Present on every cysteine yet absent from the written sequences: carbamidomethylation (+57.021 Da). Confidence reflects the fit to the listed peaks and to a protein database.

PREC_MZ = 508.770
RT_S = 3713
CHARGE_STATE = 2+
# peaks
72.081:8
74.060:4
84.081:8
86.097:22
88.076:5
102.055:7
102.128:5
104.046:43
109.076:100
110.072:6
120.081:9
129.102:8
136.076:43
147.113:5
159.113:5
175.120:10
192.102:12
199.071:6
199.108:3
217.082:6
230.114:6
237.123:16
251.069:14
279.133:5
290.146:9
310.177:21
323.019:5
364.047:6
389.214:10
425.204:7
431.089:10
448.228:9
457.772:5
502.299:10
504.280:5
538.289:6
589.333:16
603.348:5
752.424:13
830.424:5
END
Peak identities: 147.113 is y1 +K | 310.177 is y2 +Y | 425.204 is y3 +N[Deamidated] | 538.289 is y4 +L | 752.424 is y6 +TI | 129.102 is y1-H2O | 237.123 is a2 | 74.060 is immonium T | 84.081 is immonium K-NH3 | 86.097 is immonium L/I | 136.076 is immonium Y
Candidate peptides:
- YTTILN[Deamidated]YK [90%]
Elemental formula: C48H73N9O15
Monoisotopic mass: 1015.5226 Da
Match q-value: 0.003
Stretches of unproven order: Y1-T2, T3-I4

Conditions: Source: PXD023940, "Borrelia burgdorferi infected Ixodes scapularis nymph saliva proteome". The study identifies saliva proteins secreted by Ixodes scapularis nymph ticks, uninfected or infected with Borrelia burgdorferi, to find candidates linked to Lyme disease transmission. Saliva was collected non-invasively from unfed nymphs, from nymphs fed on rabbits every 12 h through 72 h, and from replete-fed nymphs. Each time point was analysed by LC-MS/MS in triplicate. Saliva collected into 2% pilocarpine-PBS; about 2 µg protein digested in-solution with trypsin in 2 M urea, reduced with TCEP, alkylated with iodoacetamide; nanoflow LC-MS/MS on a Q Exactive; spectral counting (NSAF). Experimental condition: organism: Ixodes scapularis; material: saliva. Proteins were cut into peptides with trypsin. Spectra were acquired on Q Exactive.